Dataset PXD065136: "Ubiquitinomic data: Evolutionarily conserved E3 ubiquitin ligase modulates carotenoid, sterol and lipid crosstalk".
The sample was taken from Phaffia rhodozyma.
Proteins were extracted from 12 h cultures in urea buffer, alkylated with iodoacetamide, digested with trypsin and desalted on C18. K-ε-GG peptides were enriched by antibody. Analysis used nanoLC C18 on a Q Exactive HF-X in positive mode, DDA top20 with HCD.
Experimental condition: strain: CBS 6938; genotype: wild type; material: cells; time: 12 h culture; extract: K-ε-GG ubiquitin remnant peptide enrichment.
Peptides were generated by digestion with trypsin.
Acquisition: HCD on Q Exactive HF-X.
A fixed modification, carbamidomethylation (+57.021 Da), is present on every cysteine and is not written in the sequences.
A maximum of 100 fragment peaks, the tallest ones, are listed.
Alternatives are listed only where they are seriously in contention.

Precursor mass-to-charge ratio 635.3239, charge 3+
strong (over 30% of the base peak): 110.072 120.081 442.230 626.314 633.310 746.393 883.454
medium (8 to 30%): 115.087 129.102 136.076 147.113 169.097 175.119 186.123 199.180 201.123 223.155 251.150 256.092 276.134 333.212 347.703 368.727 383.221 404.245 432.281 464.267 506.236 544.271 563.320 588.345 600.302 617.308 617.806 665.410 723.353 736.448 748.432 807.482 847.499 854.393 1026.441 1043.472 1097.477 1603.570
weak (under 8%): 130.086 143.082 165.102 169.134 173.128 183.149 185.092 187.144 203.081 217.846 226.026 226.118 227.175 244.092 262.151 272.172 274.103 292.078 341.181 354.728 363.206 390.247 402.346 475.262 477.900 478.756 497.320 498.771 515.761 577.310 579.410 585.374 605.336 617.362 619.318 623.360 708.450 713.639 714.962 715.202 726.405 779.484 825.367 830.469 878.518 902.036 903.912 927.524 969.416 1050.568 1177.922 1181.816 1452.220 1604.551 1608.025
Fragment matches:
m/z 1026.441: y9
m/z 807.482: b8
m/z 333.212: y3
m/z 723.353: y6
m/z 736.448: b7
m/z 404.245: b8²⁺
m/z 147.113: y1
m/z 129.102: y1-H2O
m/z 1097.477: y10
m/z 854.393: y7
m/z 432.281: y4
m/z 368.727: b7²⁺
m/z 665.410: b6
m/z 563.320: y5
m/z 779.484: a8
m/z 244.092: internal-AGD
m/z 1050.568: b11
m/z 708.450: a7
m/z 969.416: y8
m/z 497.320: b4
m/z 130.086: y1-NH3
m/z 878.518: b9
Call: LNRLPAAAAGDMCMVSVK
Probability correct: 0.99
Elemental formula: C79H138N24O24S3 | Monoisotopic mass: 1902.9478 Da | Precursor mass error: +1.1 ppm | Backbone bonds with an ion: 12 of 17 | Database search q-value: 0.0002 | Protein match: 60s ribosomal protein l23 (A0A0F7SES1) | Taxon: Phaffia rhodozyma | Residues the ladder does not order: L1-L4, P5-A6, S16-V17